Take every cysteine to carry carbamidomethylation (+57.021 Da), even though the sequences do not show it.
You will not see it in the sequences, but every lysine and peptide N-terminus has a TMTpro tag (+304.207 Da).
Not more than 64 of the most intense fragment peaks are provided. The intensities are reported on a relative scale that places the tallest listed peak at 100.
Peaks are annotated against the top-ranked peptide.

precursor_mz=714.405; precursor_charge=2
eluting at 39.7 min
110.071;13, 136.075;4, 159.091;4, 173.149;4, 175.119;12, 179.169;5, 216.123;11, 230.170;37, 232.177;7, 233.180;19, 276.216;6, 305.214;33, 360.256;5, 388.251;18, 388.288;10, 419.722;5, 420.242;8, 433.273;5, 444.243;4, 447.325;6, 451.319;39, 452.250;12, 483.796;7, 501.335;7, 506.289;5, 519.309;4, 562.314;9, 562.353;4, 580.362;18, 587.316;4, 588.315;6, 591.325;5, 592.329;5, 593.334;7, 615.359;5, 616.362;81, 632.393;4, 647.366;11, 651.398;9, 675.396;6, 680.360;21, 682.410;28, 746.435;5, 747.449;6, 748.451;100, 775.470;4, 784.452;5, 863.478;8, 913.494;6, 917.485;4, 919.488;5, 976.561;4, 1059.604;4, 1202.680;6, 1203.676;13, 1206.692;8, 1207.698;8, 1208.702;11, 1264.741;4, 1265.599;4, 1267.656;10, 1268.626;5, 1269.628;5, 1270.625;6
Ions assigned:
y1 +K	451.319
y2 +E	580.362
y3 +A	651.398
y4 +P	748.451
y5 +D	863.478
y6 +L	976.561
b1 +M[Oxidation]	452.250
b3 +LD	680.360
y2-H2O	562.353
b2-CH4SO	501.335
b3-CH4SO	616.362
b5-CH4SO	784.452
b6-CH4SO	913.494
prec-CH4SO++	682.410
cleaved tag	305.214
Suggested sequence: M[Oxidation]LDPAEK (0.99)
Modified residues: oxidation on M1 | Formula: C50[13C]14H108N10[15N]4O19S | Monoisotopic mass: 1426.7987 Da | Observed mass: 1426.795 Da | Cleavage: one end was not made by the enzyme

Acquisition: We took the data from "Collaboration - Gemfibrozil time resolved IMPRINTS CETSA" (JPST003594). This sample is of Homo sapiens origin. The proteins were cleaved with trypsin. Which instrument and fragmentation? Q Exactive and HCD.